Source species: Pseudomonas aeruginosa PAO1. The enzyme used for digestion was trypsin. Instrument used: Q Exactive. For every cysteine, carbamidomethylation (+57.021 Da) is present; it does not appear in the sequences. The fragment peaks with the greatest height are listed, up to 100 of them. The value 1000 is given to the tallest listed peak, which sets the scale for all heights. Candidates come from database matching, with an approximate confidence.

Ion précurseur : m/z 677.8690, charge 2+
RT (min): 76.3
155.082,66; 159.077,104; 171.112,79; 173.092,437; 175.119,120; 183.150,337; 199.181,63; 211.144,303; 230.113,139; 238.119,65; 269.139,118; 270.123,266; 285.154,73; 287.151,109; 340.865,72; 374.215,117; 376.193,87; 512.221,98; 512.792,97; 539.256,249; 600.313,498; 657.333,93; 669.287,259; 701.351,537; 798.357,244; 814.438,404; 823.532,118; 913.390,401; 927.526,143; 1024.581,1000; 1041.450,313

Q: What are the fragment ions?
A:
175.119,y1
374.215,y4
600.313,y6
701.351,y7
814.438,y8
927.526,y9
1024.581,y10
512.792,y10^2
173.092,b2
230.113,b3
155.082,b2-H2O
159.077,internal GT
183.150,internal PL-CO
211.144,internal PL

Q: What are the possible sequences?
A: {"TAGTPLITPEGAAR": "99%"}

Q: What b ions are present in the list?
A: b2 and b3.